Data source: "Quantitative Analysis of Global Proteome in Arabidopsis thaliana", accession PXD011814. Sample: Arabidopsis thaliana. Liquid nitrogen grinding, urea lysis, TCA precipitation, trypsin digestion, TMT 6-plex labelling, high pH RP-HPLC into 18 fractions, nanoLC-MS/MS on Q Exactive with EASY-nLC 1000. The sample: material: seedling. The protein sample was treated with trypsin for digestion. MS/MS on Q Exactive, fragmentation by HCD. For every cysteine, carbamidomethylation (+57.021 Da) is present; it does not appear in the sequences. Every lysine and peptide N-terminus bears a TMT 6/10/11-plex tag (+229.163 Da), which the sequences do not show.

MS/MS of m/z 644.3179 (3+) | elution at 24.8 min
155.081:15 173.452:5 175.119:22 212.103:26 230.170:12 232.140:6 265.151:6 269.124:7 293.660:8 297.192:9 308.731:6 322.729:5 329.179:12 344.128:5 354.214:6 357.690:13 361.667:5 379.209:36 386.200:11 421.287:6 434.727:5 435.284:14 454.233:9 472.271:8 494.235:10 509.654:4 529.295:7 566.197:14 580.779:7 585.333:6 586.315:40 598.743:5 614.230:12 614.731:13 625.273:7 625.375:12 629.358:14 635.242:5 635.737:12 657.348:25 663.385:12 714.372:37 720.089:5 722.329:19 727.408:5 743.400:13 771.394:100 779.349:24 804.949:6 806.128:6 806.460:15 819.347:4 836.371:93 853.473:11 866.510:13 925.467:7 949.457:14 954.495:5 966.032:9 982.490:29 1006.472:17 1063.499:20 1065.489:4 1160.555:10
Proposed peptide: GGQGGAGGPGGLGGPMDFGR [almost certain]
PTMs: only the fixed ones
Formula: C78[13C]4H128N25[15N]O26S
Theoretical neutral mass: 1929.9318 Da
Intensity explained: 69%
Cleavages seen: 17 of 19
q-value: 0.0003
Measured neutral mass: 1929.932 Da
Fragment ions:
771.394  b8
836.371  y8
586.315  b5
714.372  b7
379.209  y3
982.490  b11
212.103  internal GGP
657.348  b6
779.349  y7
175.119  y1
1063.499  y11
722.329  y6
1006.472  y10
155.081  internal GP
629.358  a6
949.457  y9
743.400  a8
230.170  whole tag
494.235  y4
1160.555  y12
472.271  b3
580.779  y12²⁺
925.467  b10
529.295  b4
269.124  internal GGPG
625.273  y5
232.140  y2
361.667  y6²⁺
344.128  internal PMD
954.495  a11
819.347  y8-NH3